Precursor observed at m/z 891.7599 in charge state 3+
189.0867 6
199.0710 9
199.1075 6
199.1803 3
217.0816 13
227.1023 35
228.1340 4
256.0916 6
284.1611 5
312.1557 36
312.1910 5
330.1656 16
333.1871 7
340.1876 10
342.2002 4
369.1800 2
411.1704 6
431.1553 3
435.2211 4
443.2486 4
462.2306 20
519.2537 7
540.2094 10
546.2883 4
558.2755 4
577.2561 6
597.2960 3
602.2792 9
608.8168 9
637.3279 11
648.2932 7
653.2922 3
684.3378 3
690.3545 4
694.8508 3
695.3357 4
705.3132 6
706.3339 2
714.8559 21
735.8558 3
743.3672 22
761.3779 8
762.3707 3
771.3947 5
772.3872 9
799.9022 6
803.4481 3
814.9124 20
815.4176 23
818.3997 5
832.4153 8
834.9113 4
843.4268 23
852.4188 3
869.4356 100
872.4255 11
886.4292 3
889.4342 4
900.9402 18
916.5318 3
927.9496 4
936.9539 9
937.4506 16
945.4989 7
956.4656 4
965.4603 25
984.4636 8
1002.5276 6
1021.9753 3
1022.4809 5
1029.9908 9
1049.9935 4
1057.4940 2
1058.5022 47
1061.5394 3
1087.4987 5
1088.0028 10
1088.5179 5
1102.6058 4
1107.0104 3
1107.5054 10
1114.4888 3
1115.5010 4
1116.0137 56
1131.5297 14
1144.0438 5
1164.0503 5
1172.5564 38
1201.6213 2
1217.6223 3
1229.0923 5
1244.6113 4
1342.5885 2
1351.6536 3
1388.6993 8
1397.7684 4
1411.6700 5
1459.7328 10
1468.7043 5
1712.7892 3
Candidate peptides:
1. DTILDWEDSLPDRD(+57.02)LALADEASR - long shot
2. DTILDWEDSLPD(+57.02)RDLALADEASR - long shot
3. DTILDWED(+57.02)SLPDRDLALADEASR - long shot
Neutral mass: 2672.258 Da
Explained peaks, taking the likeliest candidate:
* 333.1871 = y3
* 462.2306 = y4
* 577.2561 = y5
* 648.2932 = y6
* 761.3779 = y7
* 832.4153 = y8
* 945.4989 = y9
* 637.3279 = y11^2+
* 743.3672 = y13^2+
* 799.9022 = y14^2+
* 843.4268 = y15^2+
* 900.9402 = y16^2+
* 965.4603 = y17^2+
* 1058.5022 = y18^2+
* 1116.0137 = y19^2+
* 1172.5564 = y20^2+
* 1229.0923 = y21^2+
* 217.0816 = b2
* 330.1656 = b3
* 443.2486 = b4
* 558.2755 = b5
* 1468.7043 = y13-NH3
* 834.9113 = y15-NH3^2+
* 1049.9935 = y18-NH3^2+
* 1107.0104 = y19-H2O^2+
* 1107.5054 = y19-NH3^2+
* 1164.0503 = y20-NH3^2+
* 199.0710 = b2-H2O
* 312.1557 = b3-H2O
* 189.0867 = a2
* 342.2002 = int ILD
* 431.1553 = int DWE

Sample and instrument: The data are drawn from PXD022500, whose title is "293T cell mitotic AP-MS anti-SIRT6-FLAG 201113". The biological material was derived from Homo sapiens. Experimental condition: strain: HEK293T; material: cells; treatment: paclitaxel (mitotic arrest); time: mitosis; medium: DMEM with 10% fetal bovine serum; extract: anti-FLAG immunoprecipitation, in-gel digest. Digest: trypsin. Instrument used: Q Exactive HF. Fragmentation used: HCD.